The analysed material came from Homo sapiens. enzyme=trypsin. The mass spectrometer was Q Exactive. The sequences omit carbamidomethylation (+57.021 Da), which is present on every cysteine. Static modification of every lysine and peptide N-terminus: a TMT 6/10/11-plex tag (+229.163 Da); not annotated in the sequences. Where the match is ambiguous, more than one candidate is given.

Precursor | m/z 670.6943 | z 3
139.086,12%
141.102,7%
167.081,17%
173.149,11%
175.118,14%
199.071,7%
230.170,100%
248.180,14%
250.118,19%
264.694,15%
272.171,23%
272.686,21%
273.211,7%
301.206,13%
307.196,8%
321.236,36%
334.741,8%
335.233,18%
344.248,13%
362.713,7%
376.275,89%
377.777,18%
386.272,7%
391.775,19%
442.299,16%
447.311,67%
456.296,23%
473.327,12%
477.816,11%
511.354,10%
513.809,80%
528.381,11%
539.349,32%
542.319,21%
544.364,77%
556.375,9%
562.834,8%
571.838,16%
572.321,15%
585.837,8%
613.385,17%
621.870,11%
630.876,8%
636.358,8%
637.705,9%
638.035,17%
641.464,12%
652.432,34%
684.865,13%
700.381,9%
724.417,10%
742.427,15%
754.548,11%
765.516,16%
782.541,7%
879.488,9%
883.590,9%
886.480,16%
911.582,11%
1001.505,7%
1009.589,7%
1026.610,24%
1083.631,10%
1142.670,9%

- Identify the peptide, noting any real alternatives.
  RGILLEDGSES[Phospho]PAK, 0.99

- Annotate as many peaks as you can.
  230.170: whole tag | 272.686: y3(2+) | 307.196: y4-H3PO4(2+) | 335.233: b4(2+) | 376.275: y1 | 386.272: b1 | 391.775: b5(2+) | 447.311: y2 | 456.296: b6(2+) | 513.809: b7(2+) | 528.381: a3 | 539.349: b3-NH3 | 542.319: b8(2+) | 544.364: y3 | 556.375: b3 | 585.837: b9(2+) | 613.385: y4-H3PO4 | 638.035: parent-H3PO4(3+) | 652.432: b4-NH3 | 684.865: b11-H3PO4(2+) | 742.427: y5-H3PO4 | 754.548: a5 | 765.516: b5-NH3 | 782.541: b5 | 883.590: a6 | 886.480: y7-H3PO4 | 911.582: b6 | 1001.505: y8-H3PO4 | 1009.589: b7-NH3 | 1026.610: b7 | 1083.631: b8